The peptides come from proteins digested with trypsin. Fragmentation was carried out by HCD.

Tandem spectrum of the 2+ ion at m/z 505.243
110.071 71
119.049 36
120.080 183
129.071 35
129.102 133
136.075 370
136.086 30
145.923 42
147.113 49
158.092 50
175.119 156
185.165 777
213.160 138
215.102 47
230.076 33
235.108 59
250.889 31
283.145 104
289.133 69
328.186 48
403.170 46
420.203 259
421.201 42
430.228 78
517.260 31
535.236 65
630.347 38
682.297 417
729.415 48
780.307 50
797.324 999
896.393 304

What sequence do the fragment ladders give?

Charge 2+ and m/z 505.243 put the neutral mass of the precursor at 1008.471 Da.

Beginning at water plus a proton (19.018), read the y ions from the C-terminus:
y1 175.119: +156.101 = R
y3 420.203: +245.084 = maybe M + N; order not shown
y4 535.236: +115.033 = D
y5 682.297: +147.061 = F
y6 797.324: +115.027 = D
y7 896.393: +99.069 = V
From the final y ion to the whole peptide (MH+): 113.09 = L/I

Reading the b ions from the N-terminus, with a proton (1.007) as the start:
b2 213.160: +212.153 = maybe L/I + V; order not shown
b3 328.186: +115.026 = D

Combined: LVDFD<245.084>R. These steps give only the mass of each gap. L stands for leucine or isoleucine, which have the same mass.

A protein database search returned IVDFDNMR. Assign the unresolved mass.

245.084 Da is NM, whose residues add up to 245.083.
The whole peptide comes to 1008.470 Da, against 1008.471 measured.

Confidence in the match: almost certain
What each peak is: y1 175.119; y3 420.203; y4 535.236; y5 682.297; y6 797.324; y7 896.393; b2 213.160; b3 328.186; y1-NH3 158.092; y2-NH3 289.133; y3-NH3 403.170; y6-NH3 780.307; a2 185.165; internal VD 215.102; internal DN 230.076; Imm-F 120.080